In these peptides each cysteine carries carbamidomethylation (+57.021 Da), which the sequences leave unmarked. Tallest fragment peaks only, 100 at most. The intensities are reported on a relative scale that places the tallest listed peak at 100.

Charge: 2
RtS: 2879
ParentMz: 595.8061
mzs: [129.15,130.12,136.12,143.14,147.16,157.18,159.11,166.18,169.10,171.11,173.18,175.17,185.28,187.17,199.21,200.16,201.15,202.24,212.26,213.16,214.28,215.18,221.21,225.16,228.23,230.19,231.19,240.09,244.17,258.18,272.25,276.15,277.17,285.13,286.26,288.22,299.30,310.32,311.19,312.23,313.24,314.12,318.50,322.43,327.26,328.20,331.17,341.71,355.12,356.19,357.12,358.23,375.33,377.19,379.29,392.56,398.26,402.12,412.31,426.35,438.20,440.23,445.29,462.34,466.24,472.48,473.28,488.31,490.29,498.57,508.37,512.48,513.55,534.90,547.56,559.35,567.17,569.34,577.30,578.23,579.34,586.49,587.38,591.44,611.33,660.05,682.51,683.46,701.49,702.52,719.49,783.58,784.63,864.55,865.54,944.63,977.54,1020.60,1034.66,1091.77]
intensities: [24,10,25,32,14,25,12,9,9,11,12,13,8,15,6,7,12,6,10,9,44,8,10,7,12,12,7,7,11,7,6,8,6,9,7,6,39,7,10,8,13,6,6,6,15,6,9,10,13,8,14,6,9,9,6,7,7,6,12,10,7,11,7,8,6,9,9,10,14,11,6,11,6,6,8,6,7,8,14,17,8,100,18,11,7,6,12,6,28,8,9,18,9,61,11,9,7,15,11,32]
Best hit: VGGLYDPNVEK
Chance of being right: 0.99
PTMs: none
Elemental formula: C53H83N13O18
Calculated monoisotopic mass: 1189.5979 Da
Precursor error: -0.2 ppm
Explained intensity: 39%
Cleavages seen: 10 of 10
Source protein: Iron ABC transporter, periplasmic substrate-binding protein, putative (DR_2588, Q9RRA6)
Taxon: Deinococcus radiodurans
Neutral mass: 1189.598 Da
Residues whose order the peaks leave open: none
Assignments:
129.15: a2 or y1-H2O
136.12: Imm-Y
147.16: y1
157.18: b2
214.28: b3
258.18: y2-H2O
276.15: y2
299.30: a4
327.26: b4
375.33: y3
490.29: b5
569.34: y5-NH3
586.49: y5
701.49: y6
702.52: b7
864.55: y7
865.54: y7 13C
977.54: y8
1034.66: y9
1091.77: y10

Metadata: Peptides were generated by digestion with trypsin. Fragmentation = HCD. The fragment scans are low resolution (about ±0.5 m/z).